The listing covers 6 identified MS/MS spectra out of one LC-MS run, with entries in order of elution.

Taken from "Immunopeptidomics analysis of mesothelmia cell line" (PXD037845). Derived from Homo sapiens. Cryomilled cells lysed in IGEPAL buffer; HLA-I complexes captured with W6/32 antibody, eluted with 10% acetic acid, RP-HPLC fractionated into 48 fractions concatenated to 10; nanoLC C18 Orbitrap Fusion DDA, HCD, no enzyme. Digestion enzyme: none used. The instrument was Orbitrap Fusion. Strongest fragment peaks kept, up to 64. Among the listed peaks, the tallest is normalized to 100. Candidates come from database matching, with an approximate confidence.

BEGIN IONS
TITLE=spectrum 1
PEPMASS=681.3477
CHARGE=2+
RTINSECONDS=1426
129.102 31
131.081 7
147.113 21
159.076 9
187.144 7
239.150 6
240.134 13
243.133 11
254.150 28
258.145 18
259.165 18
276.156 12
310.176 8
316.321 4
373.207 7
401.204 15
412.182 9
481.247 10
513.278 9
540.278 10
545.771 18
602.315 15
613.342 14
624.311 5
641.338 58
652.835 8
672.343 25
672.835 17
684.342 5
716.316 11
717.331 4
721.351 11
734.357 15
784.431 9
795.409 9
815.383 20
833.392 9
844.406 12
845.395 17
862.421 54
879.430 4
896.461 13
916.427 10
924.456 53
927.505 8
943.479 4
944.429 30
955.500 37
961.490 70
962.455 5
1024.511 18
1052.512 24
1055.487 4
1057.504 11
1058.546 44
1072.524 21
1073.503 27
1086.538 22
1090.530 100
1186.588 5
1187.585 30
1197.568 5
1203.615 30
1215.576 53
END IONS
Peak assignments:
| m/z | ion |
|---|---|
| 147.11 | y(1) +K |
| 276.16 | y(2) +E |
| 734.36 | y(6) |
| 862.42 | y(7) +Q |
| 961.49 | y(8) +V |
| 481.25 | y(8)(2+) |
| 1090.53 | y(9) +E |
| 545.77 | y(9)(2+) |
| 1203.62 | y(10) +I |
| 602.32 | y(10)(2+) |
| 652.84 | y(11)(2+) +T |
| 159.08 | b(2) +GT |
| 401.20 | b(4) +IE |
| 784.43 | b(7) +VQR |
| 955.50 | b(9) +GN |
| 1086.54 | b(10) +M |
| 1215.58 | b(11) +E |
| 129.10 | y(1)-H2O |
| 258.15 | y(2)-H2O |
| 717.33 | y(6)-NH3 |
| 844.41 | y(7)-H2O |
| 845.40 | y(7)-NH3 |
| 943.48 | y(8)-H2O |
| 1072.52 | y(9)-H2O |
| 1073.50 | y(9)-NH3 |
| 1186.59 | y(10)-NH3 |
| 254.15 | b(3)-H2O |
| 1197.57 | b(11)-H2O |
| 131.08 | a(2) |
| 373.21 | a(4) |
| 927.51 | a(9) |
| 1058.55 | a(10) |
| 1187.59 | a(11) |
| 672.34 | parent-H2O(2+) |
| 672.84 | parent-NH3(2+) |
| 243.13 | internal IE |
| 513.28 | internal EVQR |
Best candidate: GTIEVQRGNMEK, probability 0.99
Calculated monoisotopic mass: 1360.6769 Da; Error: +2.9 ppm; Source protein: Mitochondrial import receptor subunit TOM70 (TOMM70, O94826); Precursor neutral mass: 1360.681 Da

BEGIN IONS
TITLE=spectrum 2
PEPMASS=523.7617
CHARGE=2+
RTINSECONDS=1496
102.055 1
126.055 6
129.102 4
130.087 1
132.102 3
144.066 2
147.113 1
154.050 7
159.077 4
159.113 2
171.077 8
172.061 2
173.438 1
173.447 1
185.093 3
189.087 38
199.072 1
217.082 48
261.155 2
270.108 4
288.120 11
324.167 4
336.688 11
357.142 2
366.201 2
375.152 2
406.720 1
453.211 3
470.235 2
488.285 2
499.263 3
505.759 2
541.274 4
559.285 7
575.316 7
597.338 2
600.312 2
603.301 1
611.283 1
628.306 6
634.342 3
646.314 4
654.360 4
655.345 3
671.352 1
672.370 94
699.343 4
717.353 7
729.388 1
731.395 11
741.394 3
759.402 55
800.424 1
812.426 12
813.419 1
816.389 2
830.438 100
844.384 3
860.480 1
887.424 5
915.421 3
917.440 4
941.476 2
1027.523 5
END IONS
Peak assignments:
| m/z | ion |
|---|---|
| 132.10 | y(1) +I |
| 488.29 | y(4) +REA |
| 575.32 | y(5) +S |
| 672.37 | y(6) +P |
| 336.69 | y(6)(2+) |
| 759.40 | y(7) +S |
| 830.44 | y(8) +A |
| 217.08 | b(2) +SE |
| 288.12 | b(3) +A |
| 375.15 | b(4) +S |
| 844.38 | b(8) |
| 915.42 | b(9) +A |
| 654.36 | y(6)-H2O |
| 655.35 | y(6)-NH3 |
| 741.39 | y(7)-H2O |
| 812.43 | y(8)-H2O |
| 813.42 | y(8)-NH3 |
| 406.72 | y(8)-H2O(2+) |
| 941.48 | y(9)-H2O |
| 199.07 | b(2)-H2O |
| 270.11 | b(3)-H2O |
| 357.14 | b(4)-H2O |
| 189.09 | a(2) |
| 816.39 | a(8) |
| 887.42 | a(9) |
| 159.08 | internal AS |
| 185.09 | internal SP |
| 470.24 | internal PSRE |
| 541.27 | internal PSREA |
| 102.06 | imm E |
Best candidate: SEASPSREAI, probability 0.99
Calculated monoisotopic mass: 1045.5040 Da; Error: +4.6 ppm; Source protein: Chromatin assembly factor 1 subunit A (CHAF1A, Q13111); Precursor neutral mass: 1045.509 Da

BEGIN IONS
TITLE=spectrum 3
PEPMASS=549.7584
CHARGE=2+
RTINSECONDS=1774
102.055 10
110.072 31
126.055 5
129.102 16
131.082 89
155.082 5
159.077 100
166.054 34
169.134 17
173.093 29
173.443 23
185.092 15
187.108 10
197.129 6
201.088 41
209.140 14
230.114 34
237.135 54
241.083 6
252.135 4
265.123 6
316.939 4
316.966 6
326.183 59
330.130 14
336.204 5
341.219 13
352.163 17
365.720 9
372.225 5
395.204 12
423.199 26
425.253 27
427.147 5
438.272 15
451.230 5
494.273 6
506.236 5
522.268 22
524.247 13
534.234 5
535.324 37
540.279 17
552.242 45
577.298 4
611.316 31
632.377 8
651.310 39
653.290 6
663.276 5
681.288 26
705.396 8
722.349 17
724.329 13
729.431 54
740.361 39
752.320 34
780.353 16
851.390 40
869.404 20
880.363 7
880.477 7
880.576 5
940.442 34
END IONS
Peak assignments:
| m/z | ion |
|---|---|
| 326.18 | y(3) +HVA |
| 425.25 | y(4) +V |
| 540.28 | y(5) +D |
| 611.32 | y(6) +A |
| 740.36 | y(7) +E |
| 869.40 | y(8) +E |
| 940.44 | y(9) +A |
| 159.08 | b(2) +SA |
| 230.11 | b(3) +A |
| 522.27 | y(5)-H2O |
| 722.35 | y(7)-H2O |
| 851.39 | y(8)-H2O |
| 131.08 | a(2) |
| 173.09 | internal AE-CO |
| 201.09 | internal AE |
| 209.14 | internal VH-CO |
| 237.14 | internal VH |
| 330.13 | internal AEE |
| 336.20 | internal VHV |
| 352.16 | internal DVH |
| 423.20 | internal ADVH |
| 451.23 | internal DVHV |
| 102.06 | imm E |
| 110.07 | imm H |
Best candidate: SAAEEADVHVA, probability 0.99
Calculated monoisotopic mass: 1097.4989 Da; Error: +3.0 ppm; Source protein: Enolase-phosphatase E1 (ENOPH1, Q9UHY7); Precursor neutral mass: 1097.502 Da

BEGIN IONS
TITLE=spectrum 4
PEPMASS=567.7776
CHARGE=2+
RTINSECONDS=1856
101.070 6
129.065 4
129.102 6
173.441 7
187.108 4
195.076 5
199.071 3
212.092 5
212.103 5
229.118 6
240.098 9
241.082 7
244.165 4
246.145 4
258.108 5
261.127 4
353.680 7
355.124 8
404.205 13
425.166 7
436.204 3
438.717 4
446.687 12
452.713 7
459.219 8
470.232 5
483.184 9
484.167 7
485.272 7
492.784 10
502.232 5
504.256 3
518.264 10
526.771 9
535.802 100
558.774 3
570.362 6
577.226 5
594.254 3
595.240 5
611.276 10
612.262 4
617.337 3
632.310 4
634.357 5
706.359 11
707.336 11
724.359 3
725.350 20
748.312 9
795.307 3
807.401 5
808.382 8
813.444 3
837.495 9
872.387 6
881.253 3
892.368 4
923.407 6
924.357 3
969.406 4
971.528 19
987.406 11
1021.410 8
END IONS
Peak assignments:
| m/z | ion |
|---|---|
| 246.15 | y(2) +NL |
| 634.36 | y(5) +KLM[+15.9949] |
| 258.11 | b(2) +QE |
| 502.23 | b(8)(2+) |
| 229.12 | y(2)-NH3 |
| 570.36 | y(5)-CH4SO |
| 617.34 | y(5)-NH3 |
| 813.44 | y(7)-CH4SO |
| 240.10 | b(2)-H2O |
| 241.08 | b(2)-NH3 |
| 355.12 | b(3)-NH3 |
| 483.18 | b(4)-H2O |
| 484.17 | b(4)-NH3 |
| 611.28 | b(5)-H2O |
| 612.26 | b(5)-NH3 |
| 724.36 | b(6)-H2O |
| 725.35 | b(6)-NH3 |
| 872.39 | b(7)-NH3 |
| 436.20 | b(7)-H2O(2+) |
| 101.07 | a(1) |
| 558.77 | parent-H2O(2+) |
| 485.27 | internal NEKL |
| 518.26 | internal EKLM[+15.9949] |
Best candidate: QENEKLM[+15.9949]NL, probability 0.99
Calculated monoisotopic mass: 1133.5387 Da; Error: +1.7 ppm; Source protein: Cytospin-B (SPECC1, Q5M775); Precursor neutral mass: 1133.541 Da

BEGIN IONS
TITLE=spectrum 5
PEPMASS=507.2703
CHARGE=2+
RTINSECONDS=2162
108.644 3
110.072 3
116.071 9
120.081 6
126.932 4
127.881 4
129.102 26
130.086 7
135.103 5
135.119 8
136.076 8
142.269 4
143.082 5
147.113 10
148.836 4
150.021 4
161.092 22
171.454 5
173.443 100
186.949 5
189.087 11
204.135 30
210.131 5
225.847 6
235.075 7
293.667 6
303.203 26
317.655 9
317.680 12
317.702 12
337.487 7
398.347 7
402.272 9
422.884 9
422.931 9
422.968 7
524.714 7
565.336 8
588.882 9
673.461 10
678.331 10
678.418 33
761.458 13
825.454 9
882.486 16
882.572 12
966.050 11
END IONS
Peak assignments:
| m/z | ion |
|---|---|
| 147.11 | y(1) +K |
| 204.14 | y(2) +G |
| 303.20 | y(3) +V |
| 402.27 | y(4) +V |
| 565.34 | y(5) +Y |
| 678.42 | y(6) +L |
| 825.45 | y(7) +M[+15.9949] |
| 189.09 | b(2) +TS |
| 129.10 | y(1)-H2O |
| 130.09 | y(1)-NH3 |
| 761.46 | y(7)-CH4SO |
| 161.09 | a(2) |
| 136.08 | imm Y |
Best candidate: TSM[+15.9949]LYVVGK, probability 0.99
Calculated monoisotopic mass: 1012.5263 Da; Error: -0.3 ppm; Source protein: Coronin-2A (CORO2A, Q92828); Precursor neutral mass: 1012.526 Da

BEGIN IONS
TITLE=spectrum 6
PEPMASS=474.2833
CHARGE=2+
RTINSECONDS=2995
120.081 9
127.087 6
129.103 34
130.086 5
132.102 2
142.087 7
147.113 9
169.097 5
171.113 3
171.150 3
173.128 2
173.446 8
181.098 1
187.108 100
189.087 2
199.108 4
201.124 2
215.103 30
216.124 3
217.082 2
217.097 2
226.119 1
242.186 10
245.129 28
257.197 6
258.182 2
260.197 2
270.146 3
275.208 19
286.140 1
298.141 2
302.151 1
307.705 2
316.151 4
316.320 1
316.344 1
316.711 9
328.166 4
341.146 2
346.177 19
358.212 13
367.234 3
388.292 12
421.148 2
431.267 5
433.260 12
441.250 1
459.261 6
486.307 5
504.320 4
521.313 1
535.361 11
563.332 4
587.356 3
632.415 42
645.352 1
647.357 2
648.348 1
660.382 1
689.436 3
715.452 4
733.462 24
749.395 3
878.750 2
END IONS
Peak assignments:
| m/z | ion |
|---|---|
| 147.11 | y(1) +K |
| 275.21 | y(2) +K |
| 388.29 | y(3) +I |
| 535.36 | y(4) +F |
| 632.42 | y(5) +P |
| 316.71 | y(5)(2+) |
| 733.46 | y(6) +T |
| 367.23 | y(6)(2+) |
| 215.10 | b(2) +DV |
| 316.15 | b(3) +T |
| 129.10 | y(1)-H2O |
| 130.09 | y(1)-NH3 |
| 257.20 | y(2)-H2O |
| 258.18 | y(2)-NH3 |
| 715.45 | y(6)-H2O |
| 298.14 | b(3)-H2O |
| 187.11 | a(2) |
| 171.11 | internal TP-CO |
| 173.13 | internal VT-CO |
| 181.10 | internal TP-H2O |
| 199.11 | internal TP |
| 201.12 | internal VT |
| 242.19 | internal IK |
| 245.13 | internal PF |
| 328.17 | internal TPF-H2O |
| 346.18 | internal TPF |
| 358.21 | internal PFI |
| 459.26 | internal TPFI |
| 486.31 | internal PFIK |
| 120.08 | imm F |
Best candidate: DVTPFIKK, probability 0.99
Calculated monoisotopic mass: 946.5488 Da; Error: +3.5 ppm; Source protein: Protein O-GlcNAcase (OGA, O60502); Precursor neutral mass: 946.552 Da